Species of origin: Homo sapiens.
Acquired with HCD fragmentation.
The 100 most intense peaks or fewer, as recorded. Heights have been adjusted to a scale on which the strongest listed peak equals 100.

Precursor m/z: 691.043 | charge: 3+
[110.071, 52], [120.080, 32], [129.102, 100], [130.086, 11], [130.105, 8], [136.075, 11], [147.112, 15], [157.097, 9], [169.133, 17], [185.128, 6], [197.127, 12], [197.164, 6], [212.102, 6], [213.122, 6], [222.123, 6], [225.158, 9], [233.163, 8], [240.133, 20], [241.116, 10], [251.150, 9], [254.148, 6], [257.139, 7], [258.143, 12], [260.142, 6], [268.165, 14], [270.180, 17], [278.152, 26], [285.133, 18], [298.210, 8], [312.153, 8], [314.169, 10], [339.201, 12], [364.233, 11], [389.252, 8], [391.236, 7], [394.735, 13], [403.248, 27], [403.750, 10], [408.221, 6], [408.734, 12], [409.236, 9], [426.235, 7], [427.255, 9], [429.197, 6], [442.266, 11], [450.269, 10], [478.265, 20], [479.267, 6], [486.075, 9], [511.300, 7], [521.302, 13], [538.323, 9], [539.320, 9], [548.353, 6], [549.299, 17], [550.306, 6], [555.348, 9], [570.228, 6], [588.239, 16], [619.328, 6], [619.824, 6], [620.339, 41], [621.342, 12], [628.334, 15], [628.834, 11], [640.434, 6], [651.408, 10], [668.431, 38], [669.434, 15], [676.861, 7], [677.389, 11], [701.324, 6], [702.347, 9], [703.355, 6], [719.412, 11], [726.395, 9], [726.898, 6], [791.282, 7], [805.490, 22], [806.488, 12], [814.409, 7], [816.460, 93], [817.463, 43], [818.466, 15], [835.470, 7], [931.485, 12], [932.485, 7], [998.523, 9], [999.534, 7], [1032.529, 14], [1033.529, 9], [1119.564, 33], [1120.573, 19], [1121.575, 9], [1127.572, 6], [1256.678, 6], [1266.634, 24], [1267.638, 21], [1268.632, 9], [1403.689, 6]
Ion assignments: 147.112 y1, 278.152 y2, 391.236 y3, 478.265 y4, 549.299 y5, 620.339 y6, 719.412 y7, 816.460 y8, 408.734 y8^2, 931.485 y9, 1032.529 y10, 1119.564 y11, 1266.634 y12, 1403.689 y13, 702.347 y13^2, 258.143 b2, 442.266 b4, 555.348 b5, 668.431 b6, 805.490 b7, 403.248 b7^2, 628.334 b11^2, 676.861 b12^2, 726.395 b13^2, 129.102 y1-H2O, 130.086 y1-NH3, 260.142 y2-H2O, 240.133 b2-H2O, 241.116 b2-NH3, 312.153 b3-NH3, 213.122 b4-NH3^2, 538.323 b5-NH3, 651.408 b6-NH3, 394.735 b7-NH3^2, 619.328 b11-H2O^2, 619.824 b11-NH3^2, 640.434 a6, 169.133 int(PV-CO), 185.128 int(AI), 197.127 int(PV), 251.150 int(LH), 257.139 int(HF-CO), 268.165 int(PVA), 285.133 int(HF), 298.210 int(AIL), 314.169 int(EAI), 339.201 int(PVAA), 364.233 int(LLH), 426.235 int(PVAAS), 427.255 int(EAIL), 511.300 int(LLHF), 110.071 imm(H), 120.080 imm(F), 130.105 y1-H2O M+1, 403.750 b7^2 M+1, 409.236 y8^2 M+1, 479.267 y4 M+1, 550.306 y5 M+1, 621.342 y6 M+1, 628.834 b11^2 M+1, 669.434 b6 M+1, 726.898 b13^2 M+1, 806.488 b7 M+1, 817.463 y8 M+1, 818.466 y8 M+2, 932.485 y9 M+1, 1033.529 y10 M+1, 1120.573 y11 M+1, 1121.575 y11 M+2, 1267.638 y12 M+1, 1268.632 y12 M+2
Match: KEAILLHFSTDPVAASIMK
Confidence: 99%
Other possibilities: none in contention
Elemental formula: C94H155N23O27S
Calculated mass: 2070.1183 Da
Cleavages seen: 16 of 18
From protein: UBX domain-containing protein 6 (UBXN6, Q9BZV1)
Order not shown by the fragments: K1-E2, A3-I4